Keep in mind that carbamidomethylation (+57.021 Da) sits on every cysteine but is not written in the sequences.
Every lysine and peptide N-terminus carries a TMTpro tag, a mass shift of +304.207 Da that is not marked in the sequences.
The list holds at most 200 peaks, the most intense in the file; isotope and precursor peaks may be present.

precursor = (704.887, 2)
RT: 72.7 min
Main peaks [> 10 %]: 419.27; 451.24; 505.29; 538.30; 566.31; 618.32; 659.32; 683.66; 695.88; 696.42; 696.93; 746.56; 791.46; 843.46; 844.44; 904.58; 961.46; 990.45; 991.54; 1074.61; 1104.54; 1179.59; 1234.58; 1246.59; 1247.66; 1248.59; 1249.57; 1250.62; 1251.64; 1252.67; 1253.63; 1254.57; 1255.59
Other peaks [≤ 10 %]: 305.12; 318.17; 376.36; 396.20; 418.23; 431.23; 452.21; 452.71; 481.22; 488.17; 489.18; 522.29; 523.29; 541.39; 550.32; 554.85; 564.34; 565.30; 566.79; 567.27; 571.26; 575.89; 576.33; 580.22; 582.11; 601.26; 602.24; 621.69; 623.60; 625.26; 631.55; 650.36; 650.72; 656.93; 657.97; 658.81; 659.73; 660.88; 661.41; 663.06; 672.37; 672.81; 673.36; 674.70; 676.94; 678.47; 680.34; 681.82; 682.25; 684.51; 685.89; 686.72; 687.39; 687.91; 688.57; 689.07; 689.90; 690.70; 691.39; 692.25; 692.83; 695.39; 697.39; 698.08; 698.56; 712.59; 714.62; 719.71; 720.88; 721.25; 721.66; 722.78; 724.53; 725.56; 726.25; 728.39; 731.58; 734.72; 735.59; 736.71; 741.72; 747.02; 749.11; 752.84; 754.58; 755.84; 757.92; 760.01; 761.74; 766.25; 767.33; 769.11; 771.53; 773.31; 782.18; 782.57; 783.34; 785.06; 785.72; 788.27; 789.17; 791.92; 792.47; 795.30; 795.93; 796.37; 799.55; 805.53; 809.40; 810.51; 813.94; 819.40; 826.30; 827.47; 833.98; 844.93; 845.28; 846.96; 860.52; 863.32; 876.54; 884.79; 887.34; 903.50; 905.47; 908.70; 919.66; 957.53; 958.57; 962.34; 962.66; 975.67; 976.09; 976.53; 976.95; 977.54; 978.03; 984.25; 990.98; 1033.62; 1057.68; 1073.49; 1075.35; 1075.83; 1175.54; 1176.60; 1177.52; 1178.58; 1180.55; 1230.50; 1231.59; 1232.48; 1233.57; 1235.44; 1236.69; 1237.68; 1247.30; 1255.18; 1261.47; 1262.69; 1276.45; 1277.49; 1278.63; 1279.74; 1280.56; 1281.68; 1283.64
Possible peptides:
#1 NFPQLGLCR: 99%
Molecular formula: C56[13C]7H102N16[15N]2O16S
Share of listed intensity explained: 25%
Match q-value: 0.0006
Protein match: WAP four-disulfide core domain protein 2 (WFDC2, F7HII1)
Position in protein: 85-93
Species: Macaca mulatta
Peaks accounted for:
843.46 → y7
566.31 → b2
990.45 → y8
904.58 → b5
538.30 → a2
791.46 → b4
419.27 → b1
844.44 → y7 isotope
1074.61 → b7
961.46 → b6
695.88 → prec-H2O++
505.29 → y4
1234.58 → b8
746.56 → y6
618.32 → y5
488.17 → y4-NH3
905.47 → b5 isotope
1235.44 → b8 isotope
489.18 → y4-NH3 isotope
962.34 → b6 isotope

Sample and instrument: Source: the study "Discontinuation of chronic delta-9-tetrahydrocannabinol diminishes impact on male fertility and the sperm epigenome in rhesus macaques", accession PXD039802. Source species: Macaca mulatta. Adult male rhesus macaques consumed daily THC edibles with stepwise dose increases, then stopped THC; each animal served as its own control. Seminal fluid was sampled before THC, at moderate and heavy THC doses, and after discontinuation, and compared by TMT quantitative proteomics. The sample: run type: fraction series; material: seminal fluid; mixed conditions: pre-THC, moderate THC, heavy THC and post-discontinuation samples plus pooled reference. Protease: trypsin. Spectrometer: Orbitrap Fusion. The fragment scans are low resolution (about ±0.5 m/z).